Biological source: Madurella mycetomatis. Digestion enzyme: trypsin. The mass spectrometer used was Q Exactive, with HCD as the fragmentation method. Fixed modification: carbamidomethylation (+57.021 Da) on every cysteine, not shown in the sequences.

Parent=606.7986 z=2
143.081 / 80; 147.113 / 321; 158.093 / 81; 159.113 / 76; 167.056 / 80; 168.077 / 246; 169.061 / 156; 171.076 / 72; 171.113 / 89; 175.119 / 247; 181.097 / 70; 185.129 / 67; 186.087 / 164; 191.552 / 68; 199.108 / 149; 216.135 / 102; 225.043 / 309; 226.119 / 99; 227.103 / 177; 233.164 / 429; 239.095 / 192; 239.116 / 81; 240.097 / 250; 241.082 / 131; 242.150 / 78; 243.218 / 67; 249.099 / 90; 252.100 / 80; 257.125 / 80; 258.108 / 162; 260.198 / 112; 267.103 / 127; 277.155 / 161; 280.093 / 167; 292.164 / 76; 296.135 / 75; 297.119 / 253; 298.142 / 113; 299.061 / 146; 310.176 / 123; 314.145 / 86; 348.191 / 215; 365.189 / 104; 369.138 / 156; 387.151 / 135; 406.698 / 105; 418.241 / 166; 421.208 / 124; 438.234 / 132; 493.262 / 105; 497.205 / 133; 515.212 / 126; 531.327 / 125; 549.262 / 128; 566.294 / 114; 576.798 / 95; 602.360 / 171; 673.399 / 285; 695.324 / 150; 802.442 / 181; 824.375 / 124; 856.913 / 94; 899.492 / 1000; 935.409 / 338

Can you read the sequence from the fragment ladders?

For the precursor at m/z 606.7986 in charge state 2+, the neutral mass is 1211.583 Da.

y series read C-terminus first; origin at water plus a proton (19.018):
y1 147.113: +128.095 = K
y2 310.176: +163.063 = Y
y3 438.234: +128.058 = Q
y4 566.294: +128.060 = Q
y6 824.375: +258.081 = maybe E + E
Last y ion to MH+: 388.21 = residues not identified by this step

Result: <388.21><258.081>QQYK, incomplete where a mass is shown.

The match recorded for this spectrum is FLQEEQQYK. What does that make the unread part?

- FLQ: calculated 388.211, observed 388.21
- EE: calculated 258.085, observed 258.081
Whole peptide: calculated 1211.582 Da, measured 1211.583.

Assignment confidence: high
Peak annotations: 147.113 (y1), 310.176 (y2), 438.234 (y3), 566.294 (y4), 824.375 (y6), 292.164 (y2-18), 421.208 (y3-17), 549.262 (y4-17), 935.409 (y7-17), 233.164 (a2)